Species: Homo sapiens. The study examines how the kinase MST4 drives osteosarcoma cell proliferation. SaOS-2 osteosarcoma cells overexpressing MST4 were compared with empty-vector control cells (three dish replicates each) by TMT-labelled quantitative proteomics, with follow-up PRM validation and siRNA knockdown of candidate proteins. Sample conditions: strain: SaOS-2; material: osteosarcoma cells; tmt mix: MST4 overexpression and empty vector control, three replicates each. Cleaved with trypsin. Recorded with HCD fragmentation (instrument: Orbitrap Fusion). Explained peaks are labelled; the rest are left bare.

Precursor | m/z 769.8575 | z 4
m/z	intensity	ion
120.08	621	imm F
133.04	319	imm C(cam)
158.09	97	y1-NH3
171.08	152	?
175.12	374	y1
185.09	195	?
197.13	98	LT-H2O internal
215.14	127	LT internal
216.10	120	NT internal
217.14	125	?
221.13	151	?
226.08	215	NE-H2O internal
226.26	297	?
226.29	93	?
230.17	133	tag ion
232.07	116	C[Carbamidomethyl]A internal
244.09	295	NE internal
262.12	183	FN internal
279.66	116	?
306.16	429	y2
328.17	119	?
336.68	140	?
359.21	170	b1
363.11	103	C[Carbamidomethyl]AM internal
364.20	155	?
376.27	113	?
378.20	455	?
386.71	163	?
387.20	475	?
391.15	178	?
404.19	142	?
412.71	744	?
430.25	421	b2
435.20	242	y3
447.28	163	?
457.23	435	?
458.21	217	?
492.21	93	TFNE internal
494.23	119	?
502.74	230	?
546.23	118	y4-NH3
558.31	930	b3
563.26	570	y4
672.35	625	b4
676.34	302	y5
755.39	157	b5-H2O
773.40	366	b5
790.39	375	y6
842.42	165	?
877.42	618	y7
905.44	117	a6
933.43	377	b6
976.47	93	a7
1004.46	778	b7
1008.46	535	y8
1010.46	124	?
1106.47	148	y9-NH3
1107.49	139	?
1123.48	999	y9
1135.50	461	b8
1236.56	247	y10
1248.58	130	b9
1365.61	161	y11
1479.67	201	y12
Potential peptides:
1. [TMT6plex]-EAQNTC[Carbamidomethyl]AMLTTFNEIDMSNIQEMR, almost certain, 99%
Modified residues: a TMT 6/10/11-plex tag on the N-terminus and carbamidomethylation on C6 | Molecular formula: C123[13C]4H207N34[15N]O45S4 | Precursor mass error: +1.2 ppm | Backbone bonds with an ion: 21 of 23 | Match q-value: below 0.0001 | Species: Homo sapiens | Neutral mass: 3075.401 Da